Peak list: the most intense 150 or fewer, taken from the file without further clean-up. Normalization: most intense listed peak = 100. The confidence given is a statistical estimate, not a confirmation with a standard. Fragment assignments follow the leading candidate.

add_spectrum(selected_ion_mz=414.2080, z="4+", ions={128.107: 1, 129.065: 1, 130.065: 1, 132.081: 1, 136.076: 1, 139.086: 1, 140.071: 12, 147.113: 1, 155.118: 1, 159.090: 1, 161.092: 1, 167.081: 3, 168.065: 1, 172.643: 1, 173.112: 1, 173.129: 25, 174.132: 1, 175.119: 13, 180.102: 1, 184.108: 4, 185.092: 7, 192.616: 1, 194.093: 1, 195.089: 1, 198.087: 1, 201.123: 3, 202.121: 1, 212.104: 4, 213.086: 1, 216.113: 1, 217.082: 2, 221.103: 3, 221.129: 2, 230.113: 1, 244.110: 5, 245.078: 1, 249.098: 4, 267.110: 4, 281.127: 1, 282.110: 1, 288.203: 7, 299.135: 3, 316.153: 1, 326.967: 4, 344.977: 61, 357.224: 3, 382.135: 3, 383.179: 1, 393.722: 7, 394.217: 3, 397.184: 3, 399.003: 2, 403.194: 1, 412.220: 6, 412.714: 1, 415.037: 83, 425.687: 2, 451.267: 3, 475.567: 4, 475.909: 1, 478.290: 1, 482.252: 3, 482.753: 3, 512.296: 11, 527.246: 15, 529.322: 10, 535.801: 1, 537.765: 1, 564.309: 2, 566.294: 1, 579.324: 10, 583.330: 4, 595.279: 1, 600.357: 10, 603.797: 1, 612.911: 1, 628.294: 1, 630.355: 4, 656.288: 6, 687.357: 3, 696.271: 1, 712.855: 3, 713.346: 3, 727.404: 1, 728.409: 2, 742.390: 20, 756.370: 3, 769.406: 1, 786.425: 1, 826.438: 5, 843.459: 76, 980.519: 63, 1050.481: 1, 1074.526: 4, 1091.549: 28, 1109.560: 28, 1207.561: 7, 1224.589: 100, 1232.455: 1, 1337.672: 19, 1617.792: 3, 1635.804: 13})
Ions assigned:
  175.119 y1
  529.322 y4
  600.357 y5
  393.722 y6++
  843.459 y7
  980.519 y8
  1109.560 y9
  1224.589 y10
  1337.672 y11
  712.855 y12++
  230.113 b2
  512.296 y4-NH3
  583.330 y5-NH3
  769.406 y6-NH3
  826.438 y7-NH3
  482.252 y8-NH3++
  1091.549 y9-H2O
  1207.561 y10-NH3
  603.797 y10-H2O++
  212.104 b2-H2O
  213.086 b2-NH3
  299.135 b3-H2O
  412.220 b4-H2O
  527.246 b5-H2O
  656.288 b6-H2O
  425.687 b8-H2O++
  202.121 a2
  173.129 internal SI-CO
  195.089 internal HG
  201.123 internal SI
  216.113 internal GW-CO
  217.082 internal DE-CO
  244.110 internal GW
  245.078 internal DE
  249.098 internal EH-H2O
  267.110 internal EH
  316.153 internal SID
  382.135 internal DEH
  159.090 imm(W)
  174.132 internal SI-CO M+1
  482.753 y8-NH3++ M+1
Plausible peptides: {"QTSIDEHGWAPTRR": "99%"}
Elemental formula: C70H108N24O23 | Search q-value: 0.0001

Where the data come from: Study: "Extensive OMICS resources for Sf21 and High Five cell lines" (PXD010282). Organisms in this study: Spodoptera frugiperda and Trichoplusia ni. Experimental condition: strain: High Five; material: cells; extract: tryptic peptides, high pH reversed-phase prefractionated; method: MaxQuant Andromeda peak list, HCD FTMS. The protein sample was treated with trypsin for digestion. Note that fragments of known charge are reported as if singly charged.